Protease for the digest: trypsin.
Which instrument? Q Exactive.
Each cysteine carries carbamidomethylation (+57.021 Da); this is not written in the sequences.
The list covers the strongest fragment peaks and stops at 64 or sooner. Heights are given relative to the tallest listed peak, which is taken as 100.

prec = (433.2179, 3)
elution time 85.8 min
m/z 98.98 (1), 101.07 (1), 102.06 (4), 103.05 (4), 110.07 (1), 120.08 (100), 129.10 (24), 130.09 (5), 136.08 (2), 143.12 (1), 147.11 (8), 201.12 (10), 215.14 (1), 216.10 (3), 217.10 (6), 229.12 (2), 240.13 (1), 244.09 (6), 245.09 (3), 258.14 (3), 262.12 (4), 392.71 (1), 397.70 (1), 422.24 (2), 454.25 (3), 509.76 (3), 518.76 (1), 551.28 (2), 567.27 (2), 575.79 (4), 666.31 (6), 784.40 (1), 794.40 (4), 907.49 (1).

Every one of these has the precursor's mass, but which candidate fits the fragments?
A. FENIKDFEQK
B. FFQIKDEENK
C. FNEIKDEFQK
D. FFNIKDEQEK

It's C: FNEIKDEFQK. Matched b and y ions by option: 8 for A, 2 for B, 11 for C and 2 for D.

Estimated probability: 99%
Peak labels: 101.07 is imm. Q | 102.06 is imm. E | 120.08 is imm. F | 129.10 is y1-H2O | 130.09 is y1-NH3 | 147.11 is y1 | 216.10 is int NE-CO | 244.09 is int NE | 245.09 is b2-NH3 | 258.14 is y2-NH3 | 262.12 is b2 | 397.70 is y6^2 | 422.24 is y3 | 454.25 is y7^2 | 509.76 is y8-H2O^2 | 518.76 is y8^2 | 551.28 is y4 | 567.27 is b9-H2O^2 | 575.79 is y9^2 | 666.31 is y5 | 794.40 is y6 | 907.49 is y7